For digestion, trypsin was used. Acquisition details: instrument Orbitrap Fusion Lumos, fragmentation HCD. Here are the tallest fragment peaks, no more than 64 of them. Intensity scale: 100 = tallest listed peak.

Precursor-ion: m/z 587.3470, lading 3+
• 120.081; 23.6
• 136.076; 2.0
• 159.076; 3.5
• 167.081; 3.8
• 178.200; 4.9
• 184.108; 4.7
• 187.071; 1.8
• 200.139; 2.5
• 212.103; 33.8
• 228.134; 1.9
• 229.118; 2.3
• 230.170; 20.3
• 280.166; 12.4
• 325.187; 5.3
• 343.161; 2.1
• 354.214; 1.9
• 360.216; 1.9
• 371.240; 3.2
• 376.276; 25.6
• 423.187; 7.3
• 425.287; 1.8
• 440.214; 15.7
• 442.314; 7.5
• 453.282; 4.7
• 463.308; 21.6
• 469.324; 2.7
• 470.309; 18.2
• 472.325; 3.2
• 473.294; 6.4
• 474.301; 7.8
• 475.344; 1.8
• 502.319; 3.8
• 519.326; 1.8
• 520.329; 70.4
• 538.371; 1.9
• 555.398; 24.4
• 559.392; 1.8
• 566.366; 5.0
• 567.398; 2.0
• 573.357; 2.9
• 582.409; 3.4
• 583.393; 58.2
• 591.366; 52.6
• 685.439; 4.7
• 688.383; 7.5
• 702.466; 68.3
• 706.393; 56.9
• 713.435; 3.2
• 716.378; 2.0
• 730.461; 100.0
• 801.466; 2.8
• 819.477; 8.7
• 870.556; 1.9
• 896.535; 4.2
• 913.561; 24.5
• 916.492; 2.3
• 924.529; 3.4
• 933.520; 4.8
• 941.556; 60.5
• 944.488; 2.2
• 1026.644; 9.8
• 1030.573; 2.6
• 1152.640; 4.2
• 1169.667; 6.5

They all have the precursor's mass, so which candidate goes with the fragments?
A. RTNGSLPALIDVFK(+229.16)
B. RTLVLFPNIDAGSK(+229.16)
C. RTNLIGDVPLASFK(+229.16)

Option B, RTLVLFPNIDAGSK(+229.16). Matched fragment ions of the b and y series: 1 for A, 14 for B and 1 for C.

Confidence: near certain, 99%
Peak assignments:
  730.461 b6
  520.329 y3
  702.466 a6
  941.556 b8
  583.393 b5
  706.393 y5
  591.366 y4
  212.103 int(PN)
  376.276 y1
  913.561 a8
  555.398 a5
  120.081 imm. F
  463.308 y2
  230.170 cleaved tag
  470.309 b4
  440.214 int(PNID)
  819.477 y6
  688.383 y5-H2O
  442.314 a4
  1169.667 b10
  325.187 int(PNI)
  566.366 b5-NH3
  933.520 y7
  184.108 int(PN-CO)
  453.282 b4-NH3
  1152.640 b10-NH3
  502.319 y3-H2O
  159.076 int(DA-CO)
  924.529 b8-NH3
  371.240 b3
  713.435 b6-NH3
  573.357 y4-H2O
  801.466 y6-H2O
  1030.573 y8
  200.139 int(NI-CO)
  229.118 int(ID)
  916.492 y7-NH3
  343.161 int(NID)
  228.134 int(NI)
  354.214 b3-NH3
  187.071 int(DA)